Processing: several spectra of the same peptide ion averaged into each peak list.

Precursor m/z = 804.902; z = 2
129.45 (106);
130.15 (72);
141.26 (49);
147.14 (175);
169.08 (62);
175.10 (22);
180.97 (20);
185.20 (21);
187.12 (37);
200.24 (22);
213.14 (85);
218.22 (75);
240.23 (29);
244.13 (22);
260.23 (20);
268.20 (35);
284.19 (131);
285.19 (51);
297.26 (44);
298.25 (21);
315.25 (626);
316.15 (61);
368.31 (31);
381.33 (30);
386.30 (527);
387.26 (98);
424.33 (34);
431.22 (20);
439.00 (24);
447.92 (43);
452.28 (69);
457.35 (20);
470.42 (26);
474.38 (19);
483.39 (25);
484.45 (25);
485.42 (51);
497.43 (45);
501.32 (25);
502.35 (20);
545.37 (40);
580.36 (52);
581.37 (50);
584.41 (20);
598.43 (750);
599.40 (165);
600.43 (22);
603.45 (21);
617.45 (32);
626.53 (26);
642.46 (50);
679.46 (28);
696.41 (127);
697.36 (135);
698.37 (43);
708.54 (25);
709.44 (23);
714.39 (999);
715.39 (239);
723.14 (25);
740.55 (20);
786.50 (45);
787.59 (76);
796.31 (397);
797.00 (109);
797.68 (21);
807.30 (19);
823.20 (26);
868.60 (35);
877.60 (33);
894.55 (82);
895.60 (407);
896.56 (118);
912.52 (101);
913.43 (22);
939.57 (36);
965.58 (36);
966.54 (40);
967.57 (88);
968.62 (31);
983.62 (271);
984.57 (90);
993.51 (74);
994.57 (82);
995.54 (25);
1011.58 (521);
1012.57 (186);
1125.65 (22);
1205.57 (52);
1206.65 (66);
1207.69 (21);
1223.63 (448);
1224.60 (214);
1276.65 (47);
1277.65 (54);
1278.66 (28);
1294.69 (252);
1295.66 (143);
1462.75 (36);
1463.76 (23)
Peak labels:
| m/z | ion |
|---|---|
| 147.14 | y1 +K |
| 218.22 | y2 +A |
| 315.25 | y3 +P |
| 386.30 | y4 +A |
| 501.32 | y5 +D |
| 598.43 | y6 +P |
| 895.60 | y9 +PTV |
| 485.42 | b4 |
| 599.40 | b5 +N |
| 714.39 | b6 +D |
| 912.52 | b8 +PT |
| 1011.58 | b9 +V |
| 1223.63 | b11 +PD |
| 1294.69 | b12 +A |
| 1462.75 | b14 +PA |
| 130.15 | y1-NH3 |
| 200.24 | y2-H2O |
| 297.26 | y3-H2O |
| 368.31 | y4-H2O |
| 483.39 | y5-H2O |
| 580.36 | y6-H2O |
| 679.46 | y7-H2O |
| 877.60 | y9-H2O |
| 268.20 | b2-NH3 |
| 696.41 | b6-H2O |
| 697.36 | b6-NH3 |
| 894.55 | b8-H2O |
| 994.57 | b9-NH3 |
| 1205.57 | b11-H2O |
| 1206.65 | b11-NH3 |
| 1276.65 | b12-H2O |
| 1277.65 | b12-NH3 |
| 457.35 | a4 |
| 983.62 | a9 |
| 796.31 | precursor-H2O²⁺ |
| 387.26 | y4+i |
| 600.43 | b5+i |
| 698.37 | b6-NH3+i |
| 715.39 | b6+i |
| 896.56 | y9+i |
| 913.43 | b8+i |
| 995.54 | b9-NH3+i |
| 1012.57 | b9+i |
| 1207.69 | b11-NH3+i |
| 1224.60 | b11+i |
| 1278.66 | b12-NH3+i |
| 1295.66 | b12+i |
Sequence: QRAENDPTVPDAPAK - 99%
Calculated mass: 1607.7903 Da; Bonds covered: 10 of 14

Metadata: Sample origin: Zea mays. Precursors were fragmented using HCD. Fragment m/z values are accurate only to about 0.5.